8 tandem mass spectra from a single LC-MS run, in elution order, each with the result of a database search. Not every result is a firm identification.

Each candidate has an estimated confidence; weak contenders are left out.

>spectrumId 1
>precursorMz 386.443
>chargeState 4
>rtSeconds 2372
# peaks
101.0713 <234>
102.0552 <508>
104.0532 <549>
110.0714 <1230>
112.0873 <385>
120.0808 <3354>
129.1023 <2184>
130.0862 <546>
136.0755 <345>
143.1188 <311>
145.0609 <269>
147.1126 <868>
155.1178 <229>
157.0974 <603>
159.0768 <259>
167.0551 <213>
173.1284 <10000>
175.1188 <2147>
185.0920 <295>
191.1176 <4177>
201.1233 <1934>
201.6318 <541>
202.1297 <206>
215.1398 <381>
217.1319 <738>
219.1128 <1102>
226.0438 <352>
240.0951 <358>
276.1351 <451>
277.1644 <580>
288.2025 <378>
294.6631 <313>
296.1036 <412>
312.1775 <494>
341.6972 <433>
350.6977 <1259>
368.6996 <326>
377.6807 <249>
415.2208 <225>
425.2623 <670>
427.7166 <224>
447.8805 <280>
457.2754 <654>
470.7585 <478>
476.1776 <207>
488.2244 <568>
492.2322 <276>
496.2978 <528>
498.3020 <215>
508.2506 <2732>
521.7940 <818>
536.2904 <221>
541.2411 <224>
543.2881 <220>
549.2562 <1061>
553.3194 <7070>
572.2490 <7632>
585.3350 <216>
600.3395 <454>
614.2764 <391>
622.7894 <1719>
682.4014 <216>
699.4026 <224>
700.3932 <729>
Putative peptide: ISPFNEHEGEARR as its M+1 isotope
Estimated confidence: secure, 99%
Explained intensity: 36%
Bonds covered: 8 of 12
Ions assigned: 102.0552 [immonium E] | 110.0714 [immonium H] | 112.0873 [immonium R-NH3] | 120.0808 [immonium F] | 173.1284 [a2] | 175.1188 [y1] | 201.1233 [b2] | 201.6318 [y3²⁺] | 294.6631 [y5²⁺] | 427.7166 [y7²⁺] | 447.8805 [y11³⁺] | 492.2322 [y8²⁺] | 549.2562 [y9²⁺] | 614.2764 [y10-NH3²⁺] | 622.7894 [y10²⁺]

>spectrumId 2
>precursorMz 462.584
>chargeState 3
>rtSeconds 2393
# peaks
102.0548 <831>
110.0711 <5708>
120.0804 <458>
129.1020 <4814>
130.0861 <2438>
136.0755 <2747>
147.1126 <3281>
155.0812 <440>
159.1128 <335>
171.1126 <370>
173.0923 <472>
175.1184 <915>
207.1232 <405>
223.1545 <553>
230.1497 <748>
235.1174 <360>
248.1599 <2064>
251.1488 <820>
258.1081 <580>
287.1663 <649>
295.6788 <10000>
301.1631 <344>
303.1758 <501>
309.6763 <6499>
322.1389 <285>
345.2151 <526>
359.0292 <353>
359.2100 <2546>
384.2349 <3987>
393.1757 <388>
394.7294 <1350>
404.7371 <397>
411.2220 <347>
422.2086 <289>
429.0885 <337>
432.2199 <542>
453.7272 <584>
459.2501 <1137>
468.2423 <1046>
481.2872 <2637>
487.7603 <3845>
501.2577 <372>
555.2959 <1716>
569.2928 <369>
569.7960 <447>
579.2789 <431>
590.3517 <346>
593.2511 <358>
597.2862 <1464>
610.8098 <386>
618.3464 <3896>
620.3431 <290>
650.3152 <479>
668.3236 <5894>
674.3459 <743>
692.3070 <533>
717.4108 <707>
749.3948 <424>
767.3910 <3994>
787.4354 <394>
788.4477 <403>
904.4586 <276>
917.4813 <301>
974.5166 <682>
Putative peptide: RLNPHVAEGYTK as its M+1 isotope
Estimated confidence: secure, 99%
Explained intensity: 75%
Bonds covered: 9 of 11
Ions assigned: 102.0548 [immonium E] | 110.0711 [immonium H] | 129.1020 [y1-H2O] | 130.0861 [y1-NH3] | 136.0755 [immonium Y] | 147.1126 [y1] | 171.1126 [internal VA] | 207.1232 [internal PH-CO] | 230.1497 [y2-H2O] | 235.1174 [internal PH] | 248.1599 [y2] | 258.1081 [internal AEG] | 301.1631 [b5-NH3²⁺] | 309.6763 [b5²⁺] | 322.1389 [internal GYT] | 359.2100 [b6²⁺] | 384.2349 [b3] | 394.7294 [b7²⁺] | 411.2220 [y3] | 459.2501 [b8²⁺] | 468.2423 [y4] | 481.2872 [b4] | 487.7603 [b9²⁺] | 501.2577 [y9²⁺] | 569.2928 [b10²⁺] | 569.7960 [b10²⁺ iso1] | 579.2789 [y5-H2O] | 590.3517 [a5] | 597.2862 [y5] | 610.8098 [b11-H2O²⁺] | 618.3464 [b5] | 650.3152 [y6-H2O] | 668.3236 [y6] | 717.4108 [b6] | 767.3910 [y7] | 788.4477 [b7] | 904.4586 [y8] | 974.5166 [b9]

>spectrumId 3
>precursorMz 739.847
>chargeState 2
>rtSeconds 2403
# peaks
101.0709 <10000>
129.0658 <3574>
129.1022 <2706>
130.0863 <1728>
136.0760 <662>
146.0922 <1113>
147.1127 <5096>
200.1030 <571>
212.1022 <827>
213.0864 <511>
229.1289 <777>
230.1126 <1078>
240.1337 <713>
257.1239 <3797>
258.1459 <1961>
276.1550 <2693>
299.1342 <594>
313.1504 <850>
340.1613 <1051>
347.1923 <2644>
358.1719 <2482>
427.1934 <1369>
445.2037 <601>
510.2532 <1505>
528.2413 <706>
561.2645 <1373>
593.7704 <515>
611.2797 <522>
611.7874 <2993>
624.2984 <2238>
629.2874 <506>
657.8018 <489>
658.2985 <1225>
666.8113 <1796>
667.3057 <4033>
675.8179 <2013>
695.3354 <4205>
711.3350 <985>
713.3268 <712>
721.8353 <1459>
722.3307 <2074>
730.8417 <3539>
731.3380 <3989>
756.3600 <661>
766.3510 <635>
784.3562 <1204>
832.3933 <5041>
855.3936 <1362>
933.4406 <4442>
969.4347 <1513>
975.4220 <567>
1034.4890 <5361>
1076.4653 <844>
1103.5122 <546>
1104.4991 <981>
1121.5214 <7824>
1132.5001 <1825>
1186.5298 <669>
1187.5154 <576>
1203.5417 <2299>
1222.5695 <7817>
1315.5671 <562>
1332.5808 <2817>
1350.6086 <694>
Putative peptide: GAQTSTTHANYAEK
Estimated confidence: secure, 99%
Explained intensity: 89%
Bonds covered: 13 of 13
Ions assigned: 101.0709 [a2] | 129.0658 [b2] | 129.1022 [y1-H2O] | 130.0863 [y1-NH3] | 136.0760 [immonium Y] | 147.1127 [y1] | 200.1030 [internal AQ] | 212.1022 [internal QT-H2O] | 229.1289 [a3] | 230.1126 [internal QT] | 257.1239 [b3] | 258.1459 [y2-H2O] | 276.1550 [y2] | 340.1613 [b4-H2O] | 347.1923 [y3] | 358.1719 [b4] | 427.1934 [b5-H2O] | 445.2037 [b5] | 510.2532 [y4] | 528.2413 [b6-H2O] | 561.2645 [y10²⁺] | 611.7874 [y11²⁺] | 624.2984 [y5] | 629.2874 [b7-H2O] | 666.8113 [y12-H2O²⁺] | 667.3057 [y12-NH3²⁺] | 675.8179 [y12²⁺] | 695.3354 [y6] | 711.3350 [y13²⁺] | 730.8417 [parent-H2O²⁺] | 731.3380 [parent-NH3²⁺] | 756.3600 [a8] | 766.3510 [b8-H2O] | 784.3562 [b8] | 832.3933 [y7] | 855.3936 [b9] | 933.4406 [y8] | 969.4347 [b10] | 1034.4890 [y9] | 1103.5122 [y10-H2O] | 1104.4991 [y10-NH3] | 1121.5214 [y10] | 1132.5001 [b11] | 1203.5417 [b12] | 1222.5695 [y11] | 1332.5808 [b13]

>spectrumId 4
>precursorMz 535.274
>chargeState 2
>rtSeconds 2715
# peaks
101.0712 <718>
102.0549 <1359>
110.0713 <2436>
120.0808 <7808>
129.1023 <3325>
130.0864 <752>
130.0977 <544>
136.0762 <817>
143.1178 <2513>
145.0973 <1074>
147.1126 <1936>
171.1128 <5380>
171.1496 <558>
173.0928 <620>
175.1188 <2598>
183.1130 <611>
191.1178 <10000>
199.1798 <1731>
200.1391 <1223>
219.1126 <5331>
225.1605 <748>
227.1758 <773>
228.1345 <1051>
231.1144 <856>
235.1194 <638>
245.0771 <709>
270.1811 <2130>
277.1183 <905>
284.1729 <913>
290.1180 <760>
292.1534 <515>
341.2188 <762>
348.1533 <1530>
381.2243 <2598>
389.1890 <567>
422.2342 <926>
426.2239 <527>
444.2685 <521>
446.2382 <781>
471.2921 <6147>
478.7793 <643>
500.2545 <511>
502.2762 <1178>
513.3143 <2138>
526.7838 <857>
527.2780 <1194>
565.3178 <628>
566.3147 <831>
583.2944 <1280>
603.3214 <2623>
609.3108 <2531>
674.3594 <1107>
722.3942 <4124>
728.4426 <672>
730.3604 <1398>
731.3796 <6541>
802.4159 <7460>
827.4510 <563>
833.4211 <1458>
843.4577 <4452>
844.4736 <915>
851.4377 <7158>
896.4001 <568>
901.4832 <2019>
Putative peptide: AFELNNPHK
Estimated confidence: secure, 99%
Explained intensity: 42%
Bonds covered: 6 of 8
Ions assigned: 102.0549 [immonium E] | 110.0713 [immonium H] | 120.0808 [immonium F] | 129.1023 [y1-H2O] | 130.0864 [y1-NH3] | 147.1126 [y1] | 191.1178 [a2] | 219.1126 [b2] | 284.1729 [y2] | 348.1533 [b3] | 381.2243 [y3] | 426.2239 [y7²⁺] | 609.3108 [y5] | 722.3942 [y6] | 833.4211 [y7-H2O] | 851.4377 [y7]

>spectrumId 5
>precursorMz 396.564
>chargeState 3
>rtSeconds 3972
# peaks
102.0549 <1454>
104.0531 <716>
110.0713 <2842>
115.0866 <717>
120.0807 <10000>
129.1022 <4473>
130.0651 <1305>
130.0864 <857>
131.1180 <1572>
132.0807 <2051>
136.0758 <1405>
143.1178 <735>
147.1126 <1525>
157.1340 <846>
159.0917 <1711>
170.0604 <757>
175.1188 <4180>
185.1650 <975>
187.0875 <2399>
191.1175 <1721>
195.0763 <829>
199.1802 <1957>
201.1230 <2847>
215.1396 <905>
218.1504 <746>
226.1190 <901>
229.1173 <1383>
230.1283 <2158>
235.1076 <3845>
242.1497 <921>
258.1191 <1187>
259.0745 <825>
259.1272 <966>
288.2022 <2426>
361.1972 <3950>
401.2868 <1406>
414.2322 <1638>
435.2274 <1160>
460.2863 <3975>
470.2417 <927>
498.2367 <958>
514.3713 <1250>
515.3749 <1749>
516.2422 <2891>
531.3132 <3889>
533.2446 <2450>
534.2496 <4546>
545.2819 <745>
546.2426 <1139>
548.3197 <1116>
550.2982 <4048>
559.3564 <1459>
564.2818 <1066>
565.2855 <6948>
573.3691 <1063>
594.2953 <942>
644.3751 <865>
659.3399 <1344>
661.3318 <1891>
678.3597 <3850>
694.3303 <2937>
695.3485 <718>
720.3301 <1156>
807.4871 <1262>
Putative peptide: PGFVDLVANKK
Estimated confidence: favoured, 65%
Ions assigned: 120.0807 [immonium F] | 129.1022 [y1-H2O] | 130.0864 [y1-NH3] | 147.1126 [y1] | 460.2863 [y4] | 498.2367 [b5-H2O] | 516.2422 [b5] | 559.3564 [y5]

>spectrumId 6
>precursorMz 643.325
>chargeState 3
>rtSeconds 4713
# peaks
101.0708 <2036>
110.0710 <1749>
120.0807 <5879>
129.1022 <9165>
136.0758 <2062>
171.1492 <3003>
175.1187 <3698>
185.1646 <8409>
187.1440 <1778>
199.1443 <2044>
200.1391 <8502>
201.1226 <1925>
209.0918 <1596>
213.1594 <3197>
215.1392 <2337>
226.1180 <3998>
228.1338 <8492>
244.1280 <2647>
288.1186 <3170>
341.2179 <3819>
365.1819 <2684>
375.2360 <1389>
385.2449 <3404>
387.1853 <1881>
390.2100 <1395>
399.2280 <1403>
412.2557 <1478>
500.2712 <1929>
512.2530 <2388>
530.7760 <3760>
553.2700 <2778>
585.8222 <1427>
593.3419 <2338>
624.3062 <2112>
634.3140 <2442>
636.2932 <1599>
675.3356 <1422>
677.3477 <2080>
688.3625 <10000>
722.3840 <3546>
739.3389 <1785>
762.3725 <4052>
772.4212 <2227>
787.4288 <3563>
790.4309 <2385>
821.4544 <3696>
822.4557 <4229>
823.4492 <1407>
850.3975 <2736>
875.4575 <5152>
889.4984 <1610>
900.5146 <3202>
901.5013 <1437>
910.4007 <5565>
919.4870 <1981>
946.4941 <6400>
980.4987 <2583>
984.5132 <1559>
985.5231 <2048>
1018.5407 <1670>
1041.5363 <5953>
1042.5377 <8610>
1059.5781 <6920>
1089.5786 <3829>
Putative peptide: TKIDSINFVGNN[+0.9840]AYSAGR
Estimated confidence: probable, 85%
Explained intensity: 14%
Bonds covered: 8 of 17
Ions assigned: 120.0807 [immonium F] | 136.0758 [immonium Y] | 175.1187 [y1] | 390.2100 [y4] | 553.2700 [y5] | 624.3062 [y6] | 739.3389 [y7] | 772.4212 [b7] | 910.4007 [y9] | 919.4870 [b8] | 1018.5407 [b9]

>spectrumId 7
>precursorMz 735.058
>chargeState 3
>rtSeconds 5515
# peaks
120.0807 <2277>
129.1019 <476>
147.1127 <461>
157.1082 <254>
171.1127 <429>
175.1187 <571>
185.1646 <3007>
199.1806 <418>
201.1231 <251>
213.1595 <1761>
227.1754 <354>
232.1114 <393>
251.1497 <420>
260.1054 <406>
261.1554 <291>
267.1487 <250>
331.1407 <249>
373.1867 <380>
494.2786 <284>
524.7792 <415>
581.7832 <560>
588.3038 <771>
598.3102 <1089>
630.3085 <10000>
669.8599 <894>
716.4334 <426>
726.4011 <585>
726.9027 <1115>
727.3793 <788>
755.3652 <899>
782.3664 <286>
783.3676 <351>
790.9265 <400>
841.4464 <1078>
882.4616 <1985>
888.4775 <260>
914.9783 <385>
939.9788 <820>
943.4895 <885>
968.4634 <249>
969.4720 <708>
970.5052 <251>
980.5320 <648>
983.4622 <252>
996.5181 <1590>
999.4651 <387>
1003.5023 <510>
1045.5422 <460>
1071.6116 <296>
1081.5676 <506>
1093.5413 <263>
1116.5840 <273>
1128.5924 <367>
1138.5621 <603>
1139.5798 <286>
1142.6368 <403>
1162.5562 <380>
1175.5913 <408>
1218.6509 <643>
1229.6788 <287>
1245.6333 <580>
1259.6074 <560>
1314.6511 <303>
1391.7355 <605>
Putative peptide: LGFGFTEIGTVTPKPQSGNPR
Estimated confidence: secure, 99%
Explained intensity: 19%
Bonds covered: 11 of 20
Ions assigned: 120.0807 [immonium F] | 157.1082 [y1-H2O] | 171.1127 [b2] | 175.1187 [y1] | 669.8599 [y13²⁺] | 726.4011 [y14²⁺] | 790.9265 [y15²⁺] | 841.4464 [y16²⁺] | 914.9783 [y17²⁺] | 943.4895 [y18²⁺] | 980.5320 [y9] | 1045.5422 [y20²⁺] | 1081.5676 [y10]

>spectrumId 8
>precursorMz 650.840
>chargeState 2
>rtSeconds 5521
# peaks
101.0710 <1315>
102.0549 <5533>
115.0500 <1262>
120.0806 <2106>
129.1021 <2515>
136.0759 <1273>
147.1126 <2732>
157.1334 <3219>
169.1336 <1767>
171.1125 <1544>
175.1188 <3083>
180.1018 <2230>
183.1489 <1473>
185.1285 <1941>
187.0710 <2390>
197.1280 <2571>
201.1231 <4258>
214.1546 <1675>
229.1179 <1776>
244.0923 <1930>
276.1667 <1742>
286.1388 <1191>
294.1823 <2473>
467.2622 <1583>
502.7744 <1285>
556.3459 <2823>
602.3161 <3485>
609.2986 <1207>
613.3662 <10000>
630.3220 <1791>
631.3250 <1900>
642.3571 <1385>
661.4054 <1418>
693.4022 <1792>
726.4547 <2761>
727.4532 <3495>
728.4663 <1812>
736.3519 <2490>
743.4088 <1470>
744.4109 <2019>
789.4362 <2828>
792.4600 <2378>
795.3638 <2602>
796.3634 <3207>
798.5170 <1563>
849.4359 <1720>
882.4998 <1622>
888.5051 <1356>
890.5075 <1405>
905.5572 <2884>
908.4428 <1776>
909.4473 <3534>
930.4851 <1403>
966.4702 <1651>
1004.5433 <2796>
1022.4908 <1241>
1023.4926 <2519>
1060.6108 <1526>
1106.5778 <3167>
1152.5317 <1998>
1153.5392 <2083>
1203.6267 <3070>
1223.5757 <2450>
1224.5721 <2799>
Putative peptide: AIDAWLAAPDTR as its M+1 isotope
Estimated confidence: favoured, 65%
Ions assigned: 157.1334 [a2] | 175.1188 [y1] | 185.1285 [b2] | 276.1667 [y2] | 630.3220 [y6] | 631.3250 [y6 iso1] | 743.4088 [y7] | 744.4109 [y7 iso1]

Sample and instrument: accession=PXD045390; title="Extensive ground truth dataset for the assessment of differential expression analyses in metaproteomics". The proteins had been digested by trypsin. Note that the data were acquired on Orbitrap Exploris 480 with HCD fragmentation.